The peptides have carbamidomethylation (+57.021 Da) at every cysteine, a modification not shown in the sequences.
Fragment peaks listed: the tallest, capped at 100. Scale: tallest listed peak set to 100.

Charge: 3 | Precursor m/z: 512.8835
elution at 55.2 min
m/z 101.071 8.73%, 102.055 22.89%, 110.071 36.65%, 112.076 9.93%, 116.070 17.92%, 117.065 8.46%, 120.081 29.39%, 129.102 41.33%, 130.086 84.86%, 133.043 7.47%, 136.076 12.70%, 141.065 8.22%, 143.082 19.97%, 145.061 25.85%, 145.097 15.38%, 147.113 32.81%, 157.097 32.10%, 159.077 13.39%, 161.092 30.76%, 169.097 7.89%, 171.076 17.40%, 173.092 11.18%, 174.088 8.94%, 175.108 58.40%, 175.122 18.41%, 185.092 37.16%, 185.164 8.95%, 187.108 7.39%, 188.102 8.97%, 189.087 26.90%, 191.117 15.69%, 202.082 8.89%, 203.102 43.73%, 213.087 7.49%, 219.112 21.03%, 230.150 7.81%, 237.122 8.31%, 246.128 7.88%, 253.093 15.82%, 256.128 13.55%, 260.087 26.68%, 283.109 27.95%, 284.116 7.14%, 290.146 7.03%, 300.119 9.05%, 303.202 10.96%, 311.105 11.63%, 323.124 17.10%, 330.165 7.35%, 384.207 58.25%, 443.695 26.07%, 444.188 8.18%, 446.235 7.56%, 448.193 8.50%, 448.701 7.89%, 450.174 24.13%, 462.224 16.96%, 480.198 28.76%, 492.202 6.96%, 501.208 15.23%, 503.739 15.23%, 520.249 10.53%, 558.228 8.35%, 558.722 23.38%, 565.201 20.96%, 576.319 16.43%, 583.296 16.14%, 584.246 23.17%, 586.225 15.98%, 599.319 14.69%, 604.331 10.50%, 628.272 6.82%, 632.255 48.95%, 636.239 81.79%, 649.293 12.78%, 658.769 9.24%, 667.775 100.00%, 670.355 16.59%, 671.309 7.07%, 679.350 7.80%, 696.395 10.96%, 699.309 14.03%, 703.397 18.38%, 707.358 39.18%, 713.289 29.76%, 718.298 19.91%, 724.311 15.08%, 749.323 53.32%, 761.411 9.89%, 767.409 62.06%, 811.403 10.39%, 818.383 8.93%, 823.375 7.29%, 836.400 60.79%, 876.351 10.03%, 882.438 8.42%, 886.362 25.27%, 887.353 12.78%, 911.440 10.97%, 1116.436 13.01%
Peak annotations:
m/z 290.15: y2 +DR
m/z 450.17: y3 +C
m/z 565.20: y4 +D
m/z 636.24: y5 +A
m/z 749.32: y6 +L
m/z 443.70: y7²⁺ +H
m/z 501.21: y8²⁺ +D
m/z 1116.44: y9 +D
m/z 558.72: y9²⁺
m/z 632.26: y10²⁺ +F
m/z 667.78: y11²⁺ +A
m/z 718.30: y12²⁺ +T
m/z 203.10: b2 +TT
m/z 492.20: y8-H2O²⁺
m/z 658.77: y11-H2O²⁺
m/z 185.09: b2-H2O
m/z 256.13: b3-H2O
m/z 175.11: a2
m/z 110.07: imm. H
m/z 120.08: imm. F
m/z 133.04: imm. C(cam)
Suggested sequence: TTAFDDHLADCDR (0.99)
PTMs: only the fixed ones
Molecular formula: C62H93N19O25S
Precursor error: -1.6 ppm
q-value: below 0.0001
Residues the ladder does not order: D12-R13
Probable co-eluting peptide: SGDPAFAAYK (2+), giving b2 145.06, y1 147.11, b3 260.09, y5 599.32, y6 670.36, y7 767.41, y8 882.44

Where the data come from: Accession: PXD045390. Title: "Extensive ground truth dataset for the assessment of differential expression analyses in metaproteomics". Protease for the digest: trypsin. Precursors were fragmented using HCD; instrument: Orbitrap Exploris 480.